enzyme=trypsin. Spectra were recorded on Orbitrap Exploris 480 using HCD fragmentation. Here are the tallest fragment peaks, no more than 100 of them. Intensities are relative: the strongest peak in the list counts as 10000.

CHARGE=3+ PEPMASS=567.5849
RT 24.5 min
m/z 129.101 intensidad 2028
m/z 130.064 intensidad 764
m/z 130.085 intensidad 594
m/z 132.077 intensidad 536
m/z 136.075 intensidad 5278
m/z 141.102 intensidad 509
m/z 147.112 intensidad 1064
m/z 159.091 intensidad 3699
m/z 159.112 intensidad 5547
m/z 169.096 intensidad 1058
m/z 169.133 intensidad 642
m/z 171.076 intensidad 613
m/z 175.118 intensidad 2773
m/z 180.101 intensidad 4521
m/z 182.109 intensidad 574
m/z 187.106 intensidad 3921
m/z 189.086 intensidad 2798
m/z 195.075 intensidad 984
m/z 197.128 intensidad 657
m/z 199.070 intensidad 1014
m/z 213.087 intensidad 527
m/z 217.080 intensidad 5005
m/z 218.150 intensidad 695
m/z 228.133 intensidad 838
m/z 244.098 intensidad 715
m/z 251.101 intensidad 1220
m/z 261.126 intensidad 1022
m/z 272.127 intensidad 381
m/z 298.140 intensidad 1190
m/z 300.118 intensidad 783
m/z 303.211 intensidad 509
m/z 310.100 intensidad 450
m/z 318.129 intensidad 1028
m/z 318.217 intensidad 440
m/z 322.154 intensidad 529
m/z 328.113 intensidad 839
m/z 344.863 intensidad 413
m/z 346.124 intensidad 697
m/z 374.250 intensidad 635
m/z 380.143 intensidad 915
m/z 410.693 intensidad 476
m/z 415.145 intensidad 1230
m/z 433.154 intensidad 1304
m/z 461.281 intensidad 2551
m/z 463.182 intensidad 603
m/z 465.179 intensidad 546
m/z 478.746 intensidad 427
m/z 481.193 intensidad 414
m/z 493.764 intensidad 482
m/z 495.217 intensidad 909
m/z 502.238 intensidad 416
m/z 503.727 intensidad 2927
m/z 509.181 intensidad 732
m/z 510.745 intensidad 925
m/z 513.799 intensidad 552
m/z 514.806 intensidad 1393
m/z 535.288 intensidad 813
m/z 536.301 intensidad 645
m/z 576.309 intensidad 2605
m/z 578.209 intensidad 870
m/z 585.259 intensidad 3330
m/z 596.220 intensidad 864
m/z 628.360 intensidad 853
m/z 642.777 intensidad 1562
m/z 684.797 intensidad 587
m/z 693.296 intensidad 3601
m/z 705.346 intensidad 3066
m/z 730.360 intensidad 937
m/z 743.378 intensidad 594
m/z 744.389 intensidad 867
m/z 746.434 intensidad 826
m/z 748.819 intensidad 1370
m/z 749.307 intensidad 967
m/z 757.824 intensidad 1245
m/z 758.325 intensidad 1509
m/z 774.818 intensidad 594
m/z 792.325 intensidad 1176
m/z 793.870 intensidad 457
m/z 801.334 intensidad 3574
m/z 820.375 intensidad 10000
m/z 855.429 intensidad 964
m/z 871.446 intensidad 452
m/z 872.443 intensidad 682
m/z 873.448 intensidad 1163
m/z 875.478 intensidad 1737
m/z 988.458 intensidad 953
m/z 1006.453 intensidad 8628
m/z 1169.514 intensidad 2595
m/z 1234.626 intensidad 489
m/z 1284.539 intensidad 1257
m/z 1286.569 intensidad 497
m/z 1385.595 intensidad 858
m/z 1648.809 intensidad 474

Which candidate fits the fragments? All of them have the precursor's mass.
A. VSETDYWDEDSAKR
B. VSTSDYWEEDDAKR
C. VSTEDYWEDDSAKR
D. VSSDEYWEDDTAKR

VSETDYWDEDSAKR, option A.

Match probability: 99%
Fragment matches: y1 (175.118), y2 (303.211), y3 (374.250), y4 (461.281), y5 (576.309), y6 (705.346), y7 (820.375), y7(2+) (410.693), y8 (1006.453), y8(2+) (503.727), y9 (1169.514), y9(2+) (585.259), y10 (1284.539), y10(2+) (642.777), y11 (1385.595), y11(2+) (693.296), y12(2+) (757.824), y13(2+) (801.334), b2 (187.106), y8-H2O (988.458), y8-NH3(2+) (495.217), y11-NH3(2+) (684.797), y12-H2O(2+) (748.819), y12-NH3(2+) (749.307), y13-H2O(2+) (792.325), b2-H2O (169.096), b3-H2O (298.140), a2 (159.112), internal-SE-CO (189.086), internal-SE-H2O (199.070), internal-SE (217.080), internal-SET-H2O (300.118), internal-SET (318.129), internal-ETD-H2O (328.113), internal-ETD (346.124), internal-TDY (380.143), internal-SETD (433.154), internal-ETDY (509.181), immonium Y (136.075), immonium W (159.091), y12(2+) isotope (758.325)